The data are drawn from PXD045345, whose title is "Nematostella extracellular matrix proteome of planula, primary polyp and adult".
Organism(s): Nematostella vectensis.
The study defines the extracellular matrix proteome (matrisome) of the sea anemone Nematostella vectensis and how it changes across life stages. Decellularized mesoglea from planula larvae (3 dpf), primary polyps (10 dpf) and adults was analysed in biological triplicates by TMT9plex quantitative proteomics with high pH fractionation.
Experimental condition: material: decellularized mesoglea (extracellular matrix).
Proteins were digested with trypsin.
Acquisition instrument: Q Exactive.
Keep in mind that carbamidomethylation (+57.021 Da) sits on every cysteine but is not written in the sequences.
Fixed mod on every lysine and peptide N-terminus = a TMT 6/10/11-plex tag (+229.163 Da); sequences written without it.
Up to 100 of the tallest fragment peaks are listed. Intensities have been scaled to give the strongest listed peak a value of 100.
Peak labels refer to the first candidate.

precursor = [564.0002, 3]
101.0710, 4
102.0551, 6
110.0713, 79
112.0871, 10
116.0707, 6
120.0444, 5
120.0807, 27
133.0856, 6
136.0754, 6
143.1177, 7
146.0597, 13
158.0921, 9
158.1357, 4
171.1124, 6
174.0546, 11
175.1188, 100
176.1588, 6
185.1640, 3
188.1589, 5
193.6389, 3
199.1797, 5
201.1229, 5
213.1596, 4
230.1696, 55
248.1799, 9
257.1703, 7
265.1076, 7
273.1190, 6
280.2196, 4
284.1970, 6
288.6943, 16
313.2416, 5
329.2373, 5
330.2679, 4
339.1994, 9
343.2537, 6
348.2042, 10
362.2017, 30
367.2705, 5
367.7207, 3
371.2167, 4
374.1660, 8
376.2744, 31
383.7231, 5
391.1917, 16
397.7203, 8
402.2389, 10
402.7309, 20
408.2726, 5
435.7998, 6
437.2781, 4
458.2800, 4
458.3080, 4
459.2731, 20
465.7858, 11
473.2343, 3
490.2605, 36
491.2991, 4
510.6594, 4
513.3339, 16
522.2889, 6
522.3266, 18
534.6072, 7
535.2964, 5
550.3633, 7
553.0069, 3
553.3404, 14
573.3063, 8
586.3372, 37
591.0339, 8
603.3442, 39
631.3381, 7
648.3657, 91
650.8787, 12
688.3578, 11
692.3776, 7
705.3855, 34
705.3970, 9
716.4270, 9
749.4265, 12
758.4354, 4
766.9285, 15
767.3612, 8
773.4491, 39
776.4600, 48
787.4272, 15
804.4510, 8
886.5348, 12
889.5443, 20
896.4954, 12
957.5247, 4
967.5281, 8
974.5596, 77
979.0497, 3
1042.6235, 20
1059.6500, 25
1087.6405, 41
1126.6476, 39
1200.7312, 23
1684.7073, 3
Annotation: 175.1188: y1 +R, 391.1917: y3 +TD, 490.2605: y4 +V, 603.3442: y5 +I, 716.4270: y6 +I, 773.4491: y7 +G, 886.5348: y8 +L, 1042.6235: y10 +GV, 193.6389: b1 2+ +R, 648.3657: b3 +FD, 705.3855: b4 +G, 804.4510: b5 +V, 402.7309: b5 2+, 459.2731: b6 2+ +L, 974.5596: b7 +G, 1087.6405: b8 +I, 1200.7312: b9 +I, 758.4354: b12 2+ +VTD, 158.0921: y1-NH3, 273.1190: y2-NH3, 374.1660: y3-NH3, 473.2343: y4-NH3, 631.3381: b3-NH3, 688.3578: b4-NH3, 787.4272: b5-NH3, 957.5247: b7-NH3, 749.4265: b12-H2O 2+, 776.4600: a5, 1059.6500: a8, 143.1177: int(LG-CO), 171.1124: int(LG), 185.1640: int(VL-CO), 201.1229: int(VT), 213.1596: int(VL), 284.1970: int(LGI), 112.0871: imm. R-NH3, 120.0807: imm. F, 230.1696: whole tag
Peptide call: RFDGVLGIIVTDR (prob. 0.99)
PTMs: only the fixed ones
Chemical formula: C73[13C]4H129N20[15N]O21
Monoisotopic mass: 1688.9776 Da
Bond coverage: 10 of 12
From protein: Late endosomal/lysosomal adaptor and MAPK and MTOR activator 3 (NEMVEDRAFT_v1g239924, A7RQ93)
Protein positions: 15-27